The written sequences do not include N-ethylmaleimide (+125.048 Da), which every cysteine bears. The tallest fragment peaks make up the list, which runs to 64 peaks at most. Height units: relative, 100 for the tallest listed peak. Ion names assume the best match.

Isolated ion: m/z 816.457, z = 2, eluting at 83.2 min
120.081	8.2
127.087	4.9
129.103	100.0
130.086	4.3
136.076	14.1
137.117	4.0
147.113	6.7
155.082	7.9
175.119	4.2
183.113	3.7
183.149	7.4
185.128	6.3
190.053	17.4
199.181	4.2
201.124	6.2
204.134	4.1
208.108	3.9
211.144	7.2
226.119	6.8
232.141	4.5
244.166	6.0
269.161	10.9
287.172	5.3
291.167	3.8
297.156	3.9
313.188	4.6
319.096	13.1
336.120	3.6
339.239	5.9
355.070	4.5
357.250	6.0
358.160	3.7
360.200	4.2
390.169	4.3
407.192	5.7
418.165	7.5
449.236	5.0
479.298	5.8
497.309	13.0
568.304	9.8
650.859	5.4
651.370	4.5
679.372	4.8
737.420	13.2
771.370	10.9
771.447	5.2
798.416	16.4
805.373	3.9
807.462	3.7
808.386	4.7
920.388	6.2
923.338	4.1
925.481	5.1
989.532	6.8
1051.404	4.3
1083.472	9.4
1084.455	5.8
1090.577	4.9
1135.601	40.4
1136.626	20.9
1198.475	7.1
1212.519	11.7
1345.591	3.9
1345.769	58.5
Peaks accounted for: 129.10 y1-H2O, 130.09 y1-NH3, 136.08 imm. Y, 147.11 y1, 204.13 y2, 269.16 b3-H2O, 287.17 b3, 291.17 y3, 339.24 int. KPL, 449.24 y5, 479.30 b5-H2O, 497.31 b5, 568.30 y11++, 737.42 y14++, 1135.60 y11
Proposed sequence: GTKPLPLYAEISASGK
Certainty: high, 99%
Mods: none | Molecular formula: C74H122N18O23 | Monoisotopic mass: 1630.8930 Da | Explained intensity: 39% | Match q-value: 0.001 | Observed mass: 1630.899 Da | Order not shown by the fragments: G1-T2, P4-L5, P6-I11, S12-A13

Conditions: Biological source: Drosophila melanogaster. Experimental condition: strain: S2R+; material: cells; silac mix: Hakai knockdown (heavy) vs lacZ control knockdown (light), forward. Proteolysis: trypsin. The instrument was Q Exactive Plus, and the fragmentation method was HCD.